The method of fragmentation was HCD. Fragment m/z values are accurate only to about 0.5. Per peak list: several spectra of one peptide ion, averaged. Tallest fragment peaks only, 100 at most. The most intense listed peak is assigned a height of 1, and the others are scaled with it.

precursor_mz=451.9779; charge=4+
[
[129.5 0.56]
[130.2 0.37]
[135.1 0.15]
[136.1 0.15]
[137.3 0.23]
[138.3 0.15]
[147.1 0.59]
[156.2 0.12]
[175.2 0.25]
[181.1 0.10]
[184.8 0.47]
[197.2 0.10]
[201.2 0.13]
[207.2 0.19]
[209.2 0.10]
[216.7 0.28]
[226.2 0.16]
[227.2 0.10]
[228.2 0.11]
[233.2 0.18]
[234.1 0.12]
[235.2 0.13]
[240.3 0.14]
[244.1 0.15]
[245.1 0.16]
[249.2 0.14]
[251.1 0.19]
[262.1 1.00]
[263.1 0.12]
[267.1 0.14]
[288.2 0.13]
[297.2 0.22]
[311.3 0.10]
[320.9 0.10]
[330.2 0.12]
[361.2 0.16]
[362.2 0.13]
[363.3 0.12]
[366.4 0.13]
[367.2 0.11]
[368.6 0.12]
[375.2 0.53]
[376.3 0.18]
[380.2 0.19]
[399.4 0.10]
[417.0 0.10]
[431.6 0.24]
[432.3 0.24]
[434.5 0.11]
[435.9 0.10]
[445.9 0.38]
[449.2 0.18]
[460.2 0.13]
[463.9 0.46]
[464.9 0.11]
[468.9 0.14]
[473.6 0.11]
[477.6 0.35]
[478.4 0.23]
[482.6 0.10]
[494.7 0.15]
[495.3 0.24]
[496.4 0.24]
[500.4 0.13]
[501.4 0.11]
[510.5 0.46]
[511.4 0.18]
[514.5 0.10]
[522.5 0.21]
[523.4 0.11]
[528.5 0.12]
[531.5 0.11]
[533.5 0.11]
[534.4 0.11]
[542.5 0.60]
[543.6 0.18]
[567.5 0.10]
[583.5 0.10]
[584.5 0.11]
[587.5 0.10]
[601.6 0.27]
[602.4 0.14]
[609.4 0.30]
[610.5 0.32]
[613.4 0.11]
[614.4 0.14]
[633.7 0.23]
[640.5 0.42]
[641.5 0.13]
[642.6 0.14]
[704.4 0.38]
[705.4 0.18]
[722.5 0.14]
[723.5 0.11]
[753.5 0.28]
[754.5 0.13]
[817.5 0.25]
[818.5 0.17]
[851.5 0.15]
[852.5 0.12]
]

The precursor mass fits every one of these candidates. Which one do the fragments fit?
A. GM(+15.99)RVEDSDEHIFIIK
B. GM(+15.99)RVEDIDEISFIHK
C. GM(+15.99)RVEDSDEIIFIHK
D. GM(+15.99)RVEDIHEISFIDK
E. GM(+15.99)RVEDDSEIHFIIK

Option D. Matched ions (b and y): 13 for A, 16 for B, 10 for C, 23 for D and 12 for E.

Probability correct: 0.99
Fragment matches:
147.1,y1
262.1,y2
375.2,y3
609.4,y5
722.5,y6
851.5,y7
361.2,b3
704.4,b6
817.5,b7
542.5,b9^2+
642.6,b11^2+
244.1,y2-H2O
245.1,y2-NH3
477.6,b8^2+ or b12^3+
376.3,y3 isotope
705.4,b6 isotope
818.5,b7 isotope